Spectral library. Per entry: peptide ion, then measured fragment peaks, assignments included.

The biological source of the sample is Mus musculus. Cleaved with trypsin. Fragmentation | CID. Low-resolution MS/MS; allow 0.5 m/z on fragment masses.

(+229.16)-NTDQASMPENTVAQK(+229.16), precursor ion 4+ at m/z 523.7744
252.61|2.9 (y2^2+)
288.24|19.2 (y3^2+)
344.57|3.5
372.65|7.2
376.20|12.1 (y1)
380.28|16.2 (b5^2+)
389.63|3.2
414.62|5.9
416.31|3.1
423.74|10.6 (b6^2+)
445.17|6.5 (b2)
467.49|2.3
468.94|2.6
470.87|2.9
471.60|2.1
473.52|2.8
475.41|3.1
477.89|2.6
480.24|57.9 (b7-H2O^2+)
489.25|25.6 (b7^2+)
491.72|6.7
494.44|5.9
497.34|11.8
498.23|5.6
499.10|2.8
500.52|14.1
501.41|3.0
502.66|14.7
504.18|12.1 (y2)
505.29|2.9 (y2 iso1)
506.60|21.1
508.56|2.2
509.33|2.4
510.00|2.6
511.21|7.7
512.20|9.3
513.26|2.0
514.89|13.0
517.72|12.1
530.21|2.1
541.31|6.0
557.43|1.9
558.34|100.0 (y8^2+)
560.14|5.4 (b3)
575.18|17.1 (y3)
576.24|2.2 (y3 iso1)
612.24|2.1
623.70|7.4
633.14|1.9
658.47|2.6
667.34|19.4 (y10^2+)
671.09|2.0
688.16|3.8
701.08|4.6
702.79|4.9 (y11^2+)
709.89|10.3 (b11^2+)
741.38|3.5 (b5-H2O)
750.41|18.1 (b12-H2O^2+)
759.32|13.9 (b5)
794.74|3.2
828.06|5.6
828.93|2.0
846.17|3.5
977.18|2.2
How sure: 0.99

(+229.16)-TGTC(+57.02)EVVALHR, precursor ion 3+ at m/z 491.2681
175.05|11.2 (y1)
199.05|6.0
244.86|5.7
248.59|12.0 (y4^2+)
270.66|5.6
290.12|5.5
298.38|31.2 (y5^2+)
312.11|25.9 (y2)
313.18|6.5
316.19|10.9
325.29|5.1
344.30|22.5
347.84|25.9 (y6^2+)
376.13|6.8
380.51|5.0
389.83|40.9 (b5^2+)
403.49|6.7
412.38|6.0 (y7^2+)
416.24|5.9
425.16|67.0 (y3)
426.15|15.0 (y3 iso1)
430.26|4.8 (b6-H2O^2+)
434.95|4.0
439.30|93.0 (b6^2+)
445.28|10.7
456.79|13.1
461.25|11.0 (a3)
462.12|4.9
465.16|9.2
465.82|4.7
470.70|17.2
473.11|3.9
473.76|4.8
474.39|4.7
476.80|15.2
478.93|11.0
480.03|8.3
482.61|12.2
484.26|7.3
485.44|77.5 (precursor-H2O^3+)
496.16|96.2 (y4)
497.21|30.2 (y4 iso1)
506.18|4.7
524.43|35.7 (b8^2+)
540.96|5.9
545.20|16.9
558.18|8.3
595.17|100.0 (y5)
596.20|42.3 (y5 iso1)
597.17|7.1
635.56|7.2
649.52|54.4 (b10^2+)
658.28|9.4
659.13|5.7
694.27|24.0 (y6)
695.30|9.4 (y6 iso1)
778.14|83.0 (b5)
779.36|37.2
823.28|7.4 (y7)
824.26|6.3
877.20|44.8 (b6)
878.20|22.7 (b6 iso1)
879.24|5.2
976.24|4.8 (b7)
How sure: 0.99

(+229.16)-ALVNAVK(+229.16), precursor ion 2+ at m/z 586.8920
230.12|15.9
301.29|5.3 (b1)
344.23|8.0
376.20|17.0 (y1)
377.21|3.7 (y1 iso1)
414.28|11.8 (b2)
457.22|3.4 (y2-H2O)
472.19|11.8
475.32|11.9 (y2)
504.17|5.7
513.30|16.7 (b3)
515.19|9.9
521.84|4.4
523.04|3.8
532.08|3.8
536.65|3.9
543.09|4.5
546.26|7.8 (y3)
548.54|3.9
551.80|25.7
554.76|100.0
555.86|6.2
557.01|8.5
559.28|7.9
560.40|46.8
561.39|6.2
562.31|8.9
563.32|4.9
564.87|4.2
565.77|29.7
566.69|10.2
569.11|9.9
570.13|16.8
571.11|9.6
572.16|81.8
573.06|9.7
575.33|9.4
576.39|4.9
577.87|39.5 (precursor-H2O^2+)
578.87|10.4
579.95|4.3
580.89|27.8
581.94|11.4
613.86|4.7
614.75|3.4
620.83|4.4
627.22|3.4 (b4)
642.16|4.8
643.07|7.5
654.49|3.4
660.22|12.2
666.23|3.5
698.19|4.3
710.95|4.3
759.27|8.4
797.28|6.3
872.44|4.6 (y6)
873.14|4.3
943.25|5.6
1014.32|4.3
1015.37|10.9
1016.50|6.7
1017.39|9.9
1018.31|7.6
How sure: 0.98

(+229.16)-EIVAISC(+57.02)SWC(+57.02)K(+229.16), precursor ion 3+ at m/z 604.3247
361.70|12.8 (y3^2+)
376.15|46.3 (y1)
377.12|9.9 (y1 iso1)
378.10|5.4
405.22|8.2 (y4^2+)
412.93|3.2
421.69|11.6 (b6^2+)
447.31|5.9
475.01|5.6
485.27|12.9 (y5^2+)
489.16|4.6
490.56|3.2
492.91|14.4
499.80|22.2
500.80|3.3
523.18|5.3
528.88|15.8 (y6^2+)
536.09|73.8 (y2)
537.03|27.0 (y2 iso1)
545.21|9.1 (b8^2+)
553.60|4.0
562.15|4.5
568.18|86.2
569.64|16.2
580.03|5.5
586.58|9.3
588.03|3.5
589.23|94.4
592.39|7.3
595.65|5.5
597.22|4.9
598.38|20.8 (precursor-H2O^3+)
609.37|3.6
615.57|4.8
624.92|3.4
629.38|100.0 (b9-H2O^2+)
630.33|10.0
634.96|4.7
638.53|29.0 (b9^2+)
646.67|5.8
663.72|4.2
664.61|7.8
680.45|3.9
681.26|4.9
683.48|3.6
687.24|6.9
689.87|4.8
701.19|3.1
704.12|3.4
709.30|3.3
718.47|40.7 (b10^2+)
722.14|8.7 (y3)
723.09|7.4
755.22|17.7 (b5)
756.23|10.7 (b5 iso1)
809.10|5.1 (y4)
810.11|3.4 (y4 iso1)
842.22|5.2 (b6)
1002.12|3.3
1003.09|6.2
1071.47|3.9
1072.25|3.6
1089.22|5.4
1090.10|4.1
How sure: 0.99